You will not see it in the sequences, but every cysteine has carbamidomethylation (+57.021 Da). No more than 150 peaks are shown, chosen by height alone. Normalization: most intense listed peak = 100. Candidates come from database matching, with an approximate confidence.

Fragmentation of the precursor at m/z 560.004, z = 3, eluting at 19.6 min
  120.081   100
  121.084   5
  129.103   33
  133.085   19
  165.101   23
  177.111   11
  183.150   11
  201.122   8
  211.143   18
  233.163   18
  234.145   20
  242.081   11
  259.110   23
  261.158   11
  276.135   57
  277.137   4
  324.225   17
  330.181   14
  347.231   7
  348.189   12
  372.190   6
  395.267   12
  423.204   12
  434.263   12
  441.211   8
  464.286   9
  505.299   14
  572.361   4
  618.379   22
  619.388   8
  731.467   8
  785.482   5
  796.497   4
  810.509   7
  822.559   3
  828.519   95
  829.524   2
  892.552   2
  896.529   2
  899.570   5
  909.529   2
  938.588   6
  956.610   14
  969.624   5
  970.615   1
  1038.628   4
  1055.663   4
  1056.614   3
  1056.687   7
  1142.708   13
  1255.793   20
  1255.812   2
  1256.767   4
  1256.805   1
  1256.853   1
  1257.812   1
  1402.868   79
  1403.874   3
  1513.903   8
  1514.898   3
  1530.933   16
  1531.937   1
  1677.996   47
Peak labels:
234.145 y2+
347.231 y3+
434.263 y4+
505.299 y5+
618.379 y6+
731.467 y7+
828.519 y8+
956.610 y9+
1055.663 y10+
1142.708 y11+
1255.793 y12+
1402.868 y13+
1530.933 y14+
276.135 b2+
423.204 b3+
129.103 y1-H2O+
810.509 y8-H2O+
938.588 y9-H2O+
259.110 b2-NH3+
1513.903 b14-H2O+
1677.996 precursor+
183.150 PL-CO internal
201.122 LS internal
211.143 PL internal
233.163 FL-CO internal
261.158 FL internal
395.267 PLLA internal
120.081 F immonium
121.084 F immonium isotope
277.137 b2+ isotope
619.388 y6+ isotope
829.524 y8+ isotope
1256.805 y12+ isotope
1257.812 y12+ 2nd isotope
1403.874 y13+ isotope
1514.898 b14-H2O+ isotope
1531.937 y14+ isotope
Peptide call: FQFLSVKPLLASLSK (confident)
Modifications: none
Theoretical neutral mass: 1676.9865 Da
Matched intensity: 80%
Bonds covered: 13 of 14
Precursor neutral mass: 1676.990 Da
Residues the ladder does not order: S14-K15

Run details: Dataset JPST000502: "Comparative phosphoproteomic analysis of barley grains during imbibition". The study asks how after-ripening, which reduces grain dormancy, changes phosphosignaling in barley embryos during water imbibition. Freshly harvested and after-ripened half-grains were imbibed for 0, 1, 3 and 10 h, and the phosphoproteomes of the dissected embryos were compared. Sample details: organism: Hordeum vulgare; strain: Golden Promise; material: embryo; extract: phosphopeptide enrichment (HAMMOC, titania). Peptides were produced with trypsin as the protease. Data were collected on TripleTOF 5600.